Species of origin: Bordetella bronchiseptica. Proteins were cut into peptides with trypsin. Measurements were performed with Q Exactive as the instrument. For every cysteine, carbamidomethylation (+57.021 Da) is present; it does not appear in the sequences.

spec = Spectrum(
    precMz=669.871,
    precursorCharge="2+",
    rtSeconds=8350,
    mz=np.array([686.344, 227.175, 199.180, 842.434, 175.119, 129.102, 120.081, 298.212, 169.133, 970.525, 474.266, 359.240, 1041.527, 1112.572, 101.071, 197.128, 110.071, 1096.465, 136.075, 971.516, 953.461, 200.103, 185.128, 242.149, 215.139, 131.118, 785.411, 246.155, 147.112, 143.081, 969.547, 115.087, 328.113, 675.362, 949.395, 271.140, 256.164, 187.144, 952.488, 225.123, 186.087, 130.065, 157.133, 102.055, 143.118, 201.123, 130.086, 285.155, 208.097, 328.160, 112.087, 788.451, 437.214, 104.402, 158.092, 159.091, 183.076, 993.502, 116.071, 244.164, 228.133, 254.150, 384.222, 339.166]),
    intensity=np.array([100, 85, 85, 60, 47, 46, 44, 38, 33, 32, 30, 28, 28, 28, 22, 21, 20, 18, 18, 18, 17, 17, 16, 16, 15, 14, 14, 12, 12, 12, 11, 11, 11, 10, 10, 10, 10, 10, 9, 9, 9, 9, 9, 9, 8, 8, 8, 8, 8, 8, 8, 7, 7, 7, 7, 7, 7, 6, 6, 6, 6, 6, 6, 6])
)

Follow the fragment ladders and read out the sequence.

A precursor at m/z 669.871 with charge 2+ means a neutral mass of 1337.727 Da.

y series (read from the C-terminus; start 19.018, water plus a proton):
y1 175.119: +156.101 = R
y2 246.155: +71.036 = A
y3 359.240: +113.085 = L/I
y4 474.266: +115.026 = D
y6 686.344: +212.078 = a gap consistent with D + P
y7 785.411: +99.067 = V
y8 842.434: +57.023 = G
y10 1041.527: +199.093 = a gap consistent with A + Q
y11 1112.572: +71.045 = A
The gap from the last y ion to the whole peptide (MH+) is 226.16, which corresponds to perhaps L/I + L/I

b series, reading in from the N-terminus, initial value a proton (1.007):
b2 227.175: +226.168 = perhaps L/I + L/I
b3 298.212: +71.037 = A

Putting the steps together: <gap 226.168>A<gap 199.093>GV<gap 212.078>DLAR. This is not a full sequence. L stands for leucine or isoleucine, which have the same mass.

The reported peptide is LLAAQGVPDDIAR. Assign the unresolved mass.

226.168 Da is LL, whose residues add up to 226.168.
199.093 Da is AQ, whose residues add up to 199.096.
212.078 Da is PD, whose residues add up to 212.080.
The whole peptide comes to 1337.730 Da, against 1337.727 measured.

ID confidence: 0.99
Peaks accounted for: y1 (175.119) | y2 (246.155) | y3 (359.240) | y4 (474.266) | y6 (686.344) | y7 (785.411) | y8 (842.434) | y10 (1041.527) | y11 (1112.572) | b2 (227.175) | b3 (298.212) | y1-NH3 (158.092) | y9-H2O (952.488) | y9-NH3 (953.461) | a2 (199.180) | internal AA-CO (115.087) | internal AA (143.081) | internal LA-CO (157.133) | internal VP-CO (169.133) | internal LA (185.128) | internal QG (186.087) | internal VP (197.128) | internal AQ (200.103) | internal GVP (254.150) | internal LAA (256.164) | internal AAQ (271.140) | internal QGV (285.155) | internal PDD (328.113) | internal AAQG (328.160) | internal LAAQ (384.222) | Imm-Q (101.071) | Imm-R-NH3 (112.087)